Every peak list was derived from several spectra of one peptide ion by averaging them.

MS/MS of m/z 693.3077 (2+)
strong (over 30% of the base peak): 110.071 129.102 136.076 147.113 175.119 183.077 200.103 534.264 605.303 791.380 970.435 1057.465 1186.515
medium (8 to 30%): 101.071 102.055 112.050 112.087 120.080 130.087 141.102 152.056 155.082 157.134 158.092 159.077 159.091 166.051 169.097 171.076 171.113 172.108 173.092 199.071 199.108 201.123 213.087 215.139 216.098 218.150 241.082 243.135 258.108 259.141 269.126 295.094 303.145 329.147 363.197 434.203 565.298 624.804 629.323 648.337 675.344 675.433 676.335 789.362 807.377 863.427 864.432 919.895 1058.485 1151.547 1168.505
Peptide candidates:
  AQESY(+15.99)WAGNSTR (almost certain)
Explained intensity: 49%
Backbone bonds with an ion: 8 of 11
Fragment assignments:
b2 200.103
y6 605.303
y1 175.119
b2-NH3 183.077
y7 791.380
y5 534.264
y10 1186.515
y9 1057.465
immonium Y 136.076
y8 970.435
b3 329.147
immonium Q 101.071
immonium W 159.091
y9+i 1058.485
y2-NH3 259.141
immonium R-NH3 112.087
y1-NH3 158.092
immonium E 102.055
int(QE) 258.108
y10-H2O 1168.505
a2 172.108
y3 363.197

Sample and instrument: The biological material was derived from Escherichia coli. Peptide fragmentation: HCD.